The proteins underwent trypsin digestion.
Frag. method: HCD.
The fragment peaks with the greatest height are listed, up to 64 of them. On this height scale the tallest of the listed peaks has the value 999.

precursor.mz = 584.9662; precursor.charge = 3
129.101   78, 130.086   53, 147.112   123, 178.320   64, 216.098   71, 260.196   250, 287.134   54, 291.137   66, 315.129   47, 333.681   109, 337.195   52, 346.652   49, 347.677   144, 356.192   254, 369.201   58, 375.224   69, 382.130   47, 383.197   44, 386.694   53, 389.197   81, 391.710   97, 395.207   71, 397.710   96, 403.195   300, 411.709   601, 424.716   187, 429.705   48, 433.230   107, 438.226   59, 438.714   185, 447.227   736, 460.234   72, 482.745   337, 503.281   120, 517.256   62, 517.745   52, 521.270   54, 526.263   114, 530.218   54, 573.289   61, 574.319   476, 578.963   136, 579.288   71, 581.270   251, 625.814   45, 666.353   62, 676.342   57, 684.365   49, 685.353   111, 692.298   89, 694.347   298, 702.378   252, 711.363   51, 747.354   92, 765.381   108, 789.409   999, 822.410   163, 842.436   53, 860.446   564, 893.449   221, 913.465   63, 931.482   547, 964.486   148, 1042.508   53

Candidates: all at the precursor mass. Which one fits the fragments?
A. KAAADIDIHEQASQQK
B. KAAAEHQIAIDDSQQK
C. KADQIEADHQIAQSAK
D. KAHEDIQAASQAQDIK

Best fit: D
In terms of matched b and y ions, the counts are 2 for A, 2 for B, 2 for C and 24 for D.

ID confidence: very high
Peak assignments:
147.11,y1
260.20,y2
375.22,y3
503.28,y4
574.32,y5
702.38,y6
789.41,y7
395.21,y7++
860.45,y8
931.48,y9
337.20,b3
581.27,b5
291.14,b5++
694.35,b6
347.68,b6++
822.41,b7
411.71,b7++
893.45,b8
447.23,b8++
964.49,b9
482.75,b9++
526.26,b10++
625.81,b12++
747.35,b14++
129.10,y1-H2O
130.09,y1-NH3
684.37,y6-H2O
685.35,y6-NH3
386.69,y7-NH3++
842.44,y8-H2O
913.47,y9-H2O
1042.51,y10-NH3
521.27,y10-H2O++
676.34,b6-H2O
403.20,b7-NH3++
438.23,b8-H2O++
438.71,b8-NH3++
517.26,b10-H2O++
517.75,b10-NH3++
666.35,a6
578.96,precursor-H2O+++
579.29,precursor-NH3+++
216.10,int(SQ)
287.13,int(ASQ)
315.13,int(AQD)